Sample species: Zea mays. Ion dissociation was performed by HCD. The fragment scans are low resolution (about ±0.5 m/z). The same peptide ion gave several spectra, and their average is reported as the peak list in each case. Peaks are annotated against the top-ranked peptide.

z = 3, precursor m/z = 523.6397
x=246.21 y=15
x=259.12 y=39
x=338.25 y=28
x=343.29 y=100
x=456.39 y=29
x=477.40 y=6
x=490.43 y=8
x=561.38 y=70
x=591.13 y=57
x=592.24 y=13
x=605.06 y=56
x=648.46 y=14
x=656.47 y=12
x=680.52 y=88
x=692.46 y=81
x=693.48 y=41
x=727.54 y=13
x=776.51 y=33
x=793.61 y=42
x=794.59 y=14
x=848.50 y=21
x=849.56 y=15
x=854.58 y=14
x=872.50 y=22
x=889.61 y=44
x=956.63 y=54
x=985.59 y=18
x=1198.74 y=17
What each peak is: y2 (246.21), y3 (343.29), y4 (456.39), b10-H2O 2+ (605.06), y6 (680.52), b6 (776.51), y7 (793.61), y7 isotope (794.59), b7-NH3 (872.50), b7 (889.61), y8 (956.63), y10 (1198.74)
Rank 1: KIEEIYLHSLPVK
Probability: 99%
Modifications: none
Molecular formula: C74H121N17O20
Theoretical neutral mass: 1567.8974 Da
Bonds covered: 7 of 12
Residues whose order the peaks leave open: K1-E3, E4-I5, H8-S9, V12-K13